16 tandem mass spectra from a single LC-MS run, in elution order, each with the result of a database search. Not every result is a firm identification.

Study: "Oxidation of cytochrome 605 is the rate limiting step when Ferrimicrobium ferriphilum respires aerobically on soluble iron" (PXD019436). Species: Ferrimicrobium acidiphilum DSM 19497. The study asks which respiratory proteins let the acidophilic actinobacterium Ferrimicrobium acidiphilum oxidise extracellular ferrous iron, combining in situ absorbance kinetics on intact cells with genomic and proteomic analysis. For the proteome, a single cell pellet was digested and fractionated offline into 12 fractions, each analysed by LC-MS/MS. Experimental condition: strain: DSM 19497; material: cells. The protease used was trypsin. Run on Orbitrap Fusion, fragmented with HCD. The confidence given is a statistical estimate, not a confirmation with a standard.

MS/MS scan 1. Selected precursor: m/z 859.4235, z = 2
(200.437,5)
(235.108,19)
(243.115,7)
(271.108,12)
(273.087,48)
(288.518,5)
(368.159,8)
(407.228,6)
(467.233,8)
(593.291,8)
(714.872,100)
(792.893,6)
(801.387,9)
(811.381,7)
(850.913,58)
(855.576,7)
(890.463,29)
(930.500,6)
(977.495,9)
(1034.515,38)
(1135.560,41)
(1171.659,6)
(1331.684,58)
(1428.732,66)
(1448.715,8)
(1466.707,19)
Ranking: unidentified
Neutral mass: 1716.832 Da

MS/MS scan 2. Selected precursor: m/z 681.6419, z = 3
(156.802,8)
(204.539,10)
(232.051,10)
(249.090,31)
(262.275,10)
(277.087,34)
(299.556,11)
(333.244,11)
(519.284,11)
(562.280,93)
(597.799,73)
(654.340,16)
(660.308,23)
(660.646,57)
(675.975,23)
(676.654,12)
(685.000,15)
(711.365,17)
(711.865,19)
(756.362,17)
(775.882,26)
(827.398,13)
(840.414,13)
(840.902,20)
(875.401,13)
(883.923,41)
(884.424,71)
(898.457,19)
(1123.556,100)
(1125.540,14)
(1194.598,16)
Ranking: no confident match
Neutral mass: 2041.904 Da

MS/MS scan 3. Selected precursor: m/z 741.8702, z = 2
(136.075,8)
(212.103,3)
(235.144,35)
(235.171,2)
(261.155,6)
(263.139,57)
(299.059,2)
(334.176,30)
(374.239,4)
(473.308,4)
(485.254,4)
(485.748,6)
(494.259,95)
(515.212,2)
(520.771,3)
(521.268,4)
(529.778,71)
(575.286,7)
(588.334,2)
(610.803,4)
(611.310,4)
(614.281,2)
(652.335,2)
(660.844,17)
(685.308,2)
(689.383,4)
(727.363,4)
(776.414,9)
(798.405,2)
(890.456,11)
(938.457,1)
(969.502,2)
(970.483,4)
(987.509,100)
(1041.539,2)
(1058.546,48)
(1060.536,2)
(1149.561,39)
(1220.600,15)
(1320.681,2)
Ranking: not identified
Neutral mass: 1481.726 Da

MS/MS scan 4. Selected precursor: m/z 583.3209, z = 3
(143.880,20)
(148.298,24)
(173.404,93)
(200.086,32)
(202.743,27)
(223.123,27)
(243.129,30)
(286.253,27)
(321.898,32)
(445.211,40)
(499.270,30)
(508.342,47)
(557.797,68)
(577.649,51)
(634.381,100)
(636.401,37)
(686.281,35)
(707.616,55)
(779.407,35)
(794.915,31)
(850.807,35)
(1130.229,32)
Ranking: not identified
Neutral mass: 1746.941 Da

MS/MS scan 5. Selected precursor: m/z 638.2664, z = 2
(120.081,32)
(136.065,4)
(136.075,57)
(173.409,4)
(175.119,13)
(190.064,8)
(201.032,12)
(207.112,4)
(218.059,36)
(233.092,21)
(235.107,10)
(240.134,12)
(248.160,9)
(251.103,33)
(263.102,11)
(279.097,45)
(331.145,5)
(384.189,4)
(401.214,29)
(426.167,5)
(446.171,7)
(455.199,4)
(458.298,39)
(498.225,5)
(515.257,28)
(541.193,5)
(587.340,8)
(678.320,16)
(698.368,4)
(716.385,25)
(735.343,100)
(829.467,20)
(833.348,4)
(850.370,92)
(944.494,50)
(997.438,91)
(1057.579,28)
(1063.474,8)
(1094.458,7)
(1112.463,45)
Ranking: not identified
Neutral mass: 1274.518 Da

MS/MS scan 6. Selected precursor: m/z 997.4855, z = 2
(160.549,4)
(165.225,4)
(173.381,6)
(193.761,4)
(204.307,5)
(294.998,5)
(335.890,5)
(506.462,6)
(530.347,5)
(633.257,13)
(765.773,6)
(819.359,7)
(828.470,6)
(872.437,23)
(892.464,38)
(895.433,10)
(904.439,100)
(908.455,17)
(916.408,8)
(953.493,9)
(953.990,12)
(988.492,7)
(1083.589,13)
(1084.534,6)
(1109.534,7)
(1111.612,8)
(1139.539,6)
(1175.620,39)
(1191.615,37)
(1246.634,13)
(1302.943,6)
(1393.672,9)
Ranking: no confident match
Neutral mass: 1992.956 Da

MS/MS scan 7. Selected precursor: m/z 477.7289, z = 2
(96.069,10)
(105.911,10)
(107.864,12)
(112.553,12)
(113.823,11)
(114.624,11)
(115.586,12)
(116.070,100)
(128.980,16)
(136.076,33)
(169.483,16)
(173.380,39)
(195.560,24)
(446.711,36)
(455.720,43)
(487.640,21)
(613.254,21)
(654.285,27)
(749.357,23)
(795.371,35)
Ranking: unassigned
Neutral mass: 953.443 Da

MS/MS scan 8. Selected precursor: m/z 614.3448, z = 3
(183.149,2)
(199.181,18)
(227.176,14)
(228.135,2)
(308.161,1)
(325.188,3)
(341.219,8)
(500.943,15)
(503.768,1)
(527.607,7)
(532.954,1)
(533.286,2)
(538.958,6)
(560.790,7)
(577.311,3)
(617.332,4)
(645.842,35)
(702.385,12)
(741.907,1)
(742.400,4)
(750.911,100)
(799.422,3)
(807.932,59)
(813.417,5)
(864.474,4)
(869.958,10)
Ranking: none found
Neutral mass: 1840.013 Da

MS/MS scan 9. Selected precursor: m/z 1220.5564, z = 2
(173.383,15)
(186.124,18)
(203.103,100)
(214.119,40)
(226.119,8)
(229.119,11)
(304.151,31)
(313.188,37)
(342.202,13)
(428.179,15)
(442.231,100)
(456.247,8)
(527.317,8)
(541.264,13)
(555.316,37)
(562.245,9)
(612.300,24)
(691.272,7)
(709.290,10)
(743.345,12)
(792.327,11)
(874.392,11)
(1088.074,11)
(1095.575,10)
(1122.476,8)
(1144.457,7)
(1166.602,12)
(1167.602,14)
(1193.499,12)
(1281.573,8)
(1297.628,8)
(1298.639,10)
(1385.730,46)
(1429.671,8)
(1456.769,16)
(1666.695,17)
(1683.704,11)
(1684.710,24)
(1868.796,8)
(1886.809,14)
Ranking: no peptide assigned
Neutral mass: 2439.098 Da

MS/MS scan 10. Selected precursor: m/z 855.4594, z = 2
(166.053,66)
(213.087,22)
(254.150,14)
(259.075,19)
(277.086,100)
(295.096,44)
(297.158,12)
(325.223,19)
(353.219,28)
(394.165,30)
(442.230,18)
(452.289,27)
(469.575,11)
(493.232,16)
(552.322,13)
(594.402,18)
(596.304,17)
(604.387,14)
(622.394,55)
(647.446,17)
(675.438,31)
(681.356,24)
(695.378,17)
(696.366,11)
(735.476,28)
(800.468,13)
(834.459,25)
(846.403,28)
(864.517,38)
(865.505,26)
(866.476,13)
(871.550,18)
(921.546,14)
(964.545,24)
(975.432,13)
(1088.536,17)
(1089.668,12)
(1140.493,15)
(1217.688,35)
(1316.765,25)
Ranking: unassigned
Neutral mass: 1708.904 Da

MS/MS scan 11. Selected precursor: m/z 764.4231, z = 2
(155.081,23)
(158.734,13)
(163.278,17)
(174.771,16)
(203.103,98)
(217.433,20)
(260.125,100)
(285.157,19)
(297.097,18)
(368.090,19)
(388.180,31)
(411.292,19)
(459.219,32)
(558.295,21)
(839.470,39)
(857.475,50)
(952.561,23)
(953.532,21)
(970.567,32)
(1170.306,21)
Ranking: no peptide assigned
Neutral mass: 1526.832 Da

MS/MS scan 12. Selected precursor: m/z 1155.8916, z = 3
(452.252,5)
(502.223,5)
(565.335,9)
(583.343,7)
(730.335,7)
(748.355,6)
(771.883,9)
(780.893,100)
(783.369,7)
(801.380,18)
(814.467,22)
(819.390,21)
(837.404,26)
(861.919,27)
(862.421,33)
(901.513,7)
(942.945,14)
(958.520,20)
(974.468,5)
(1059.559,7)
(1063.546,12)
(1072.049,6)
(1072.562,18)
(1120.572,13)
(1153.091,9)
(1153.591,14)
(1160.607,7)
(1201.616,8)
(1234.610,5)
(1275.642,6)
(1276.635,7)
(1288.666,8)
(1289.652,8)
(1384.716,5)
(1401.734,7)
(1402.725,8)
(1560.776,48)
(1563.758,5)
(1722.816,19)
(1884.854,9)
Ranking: no confident match
Neutral mass: 3464.653 Da

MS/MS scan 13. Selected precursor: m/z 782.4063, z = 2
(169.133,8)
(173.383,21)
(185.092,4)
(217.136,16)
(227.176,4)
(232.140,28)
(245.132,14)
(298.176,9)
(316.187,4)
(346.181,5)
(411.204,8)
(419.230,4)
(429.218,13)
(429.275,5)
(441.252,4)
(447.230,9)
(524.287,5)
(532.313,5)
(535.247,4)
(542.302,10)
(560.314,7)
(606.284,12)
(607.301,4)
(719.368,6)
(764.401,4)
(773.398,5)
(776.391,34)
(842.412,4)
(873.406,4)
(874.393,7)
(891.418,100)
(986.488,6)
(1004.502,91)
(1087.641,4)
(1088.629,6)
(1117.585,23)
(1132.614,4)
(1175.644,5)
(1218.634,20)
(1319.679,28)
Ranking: unassigned
Neutral mass: 1562.798 Da

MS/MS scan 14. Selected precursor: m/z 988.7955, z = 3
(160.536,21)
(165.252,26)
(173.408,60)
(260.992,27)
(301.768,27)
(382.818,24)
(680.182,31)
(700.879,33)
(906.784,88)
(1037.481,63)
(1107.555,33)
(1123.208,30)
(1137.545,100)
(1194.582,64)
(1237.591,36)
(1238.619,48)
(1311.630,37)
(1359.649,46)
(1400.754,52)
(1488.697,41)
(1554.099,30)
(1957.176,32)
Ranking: {"MDPFSLSLTEDQIELQQWAHDFADK": "60%", "none of these": "40%"}
Neutral mass: 2963.365 Da
Matched peaks:
1137.55 → y19 2+
1037.48 → y17 2+
1359.65 → y23 2+
1237.59 → y21 2+

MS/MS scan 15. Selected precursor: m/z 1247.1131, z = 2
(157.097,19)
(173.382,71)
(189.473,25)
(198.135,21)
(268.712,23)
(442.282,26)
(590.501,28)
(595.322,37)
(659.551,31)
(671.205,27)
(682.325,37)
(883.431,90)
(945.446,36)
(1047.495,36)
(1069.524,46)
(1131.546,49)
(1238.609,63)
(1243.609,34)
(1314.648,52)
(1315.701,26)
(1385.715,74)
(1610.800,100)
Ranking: no confident match
Neutral mass: 2492.212 Da

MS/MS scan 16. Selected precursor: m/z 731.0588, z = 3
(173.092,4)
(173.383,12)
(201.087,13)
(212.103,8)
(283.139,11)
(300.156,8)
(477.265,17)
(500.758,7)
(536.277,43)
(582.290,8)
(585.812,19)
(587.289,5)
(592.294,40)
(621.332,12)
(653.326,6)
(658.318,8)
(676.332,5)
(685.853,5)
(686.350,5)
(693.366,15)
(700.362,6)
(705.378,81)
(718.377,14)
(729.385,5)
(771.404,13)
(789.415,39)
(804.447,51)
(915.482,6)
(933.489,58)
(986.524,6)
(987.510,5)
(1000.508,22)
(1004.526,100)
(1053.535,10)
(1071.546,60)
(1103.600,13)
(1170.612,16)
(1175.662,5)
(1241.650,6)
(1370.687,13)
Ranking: unknown
Neutral mass: 2190.155 Da